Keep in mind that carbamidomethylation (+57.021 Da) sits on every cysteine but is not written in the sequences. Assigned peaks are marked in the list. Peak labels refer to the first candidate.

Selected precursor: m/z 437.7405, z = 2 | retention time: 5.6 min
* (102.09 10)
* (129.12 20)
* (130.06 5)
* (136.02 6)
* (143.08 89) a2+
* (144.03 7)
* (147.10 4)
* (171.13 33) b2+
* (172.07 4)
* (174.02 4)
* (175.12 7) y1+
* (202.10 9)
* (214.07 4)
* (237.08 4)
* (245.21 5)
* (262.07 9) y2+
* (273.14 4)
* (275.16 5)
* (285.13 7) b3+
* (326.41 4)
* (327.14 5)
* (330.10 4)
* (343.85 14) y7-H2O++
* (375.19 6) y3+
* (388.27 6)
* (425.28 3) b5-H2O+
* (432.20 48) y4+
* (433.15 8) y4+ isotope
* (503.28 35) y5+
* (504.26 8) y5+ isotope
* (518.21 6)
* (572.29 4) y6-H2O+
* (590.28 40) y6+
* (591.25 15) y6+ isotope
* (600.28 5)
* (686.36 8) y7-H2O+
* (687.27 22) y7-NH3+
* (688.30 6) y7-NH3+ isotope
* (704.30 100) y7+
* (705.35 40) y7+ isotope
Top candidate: AVNSAGISR (confidence 99%)
Modified residues: none; Chemical formula: C35H63N13O13; Error: -0.4 ppm; Share of listed intensity explained: 81%; Protein: Myomesin-2 (MYOM2, P54296); Protein's organism: Homo sapiens; Observed mass: 873.466 Da; Order taken from the database: A1-V2

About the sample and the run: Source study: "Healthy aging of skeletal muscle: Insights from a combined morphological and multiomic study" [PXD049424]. Sample: Homo sapiens. Recorded for this sample: material: skeletal muscle biopsy; clinical group: healthy (no neuromuscular disorder); extract: whole tissue protein lysate, tryptic digest. Proteins were subjected to digestion with trypsin. The measurements used Orbitrap Fusion Lumos as the mass spectrometer and HCD for fragmentation. Fragment masses are of low resolution, good to about 0.5 m/z.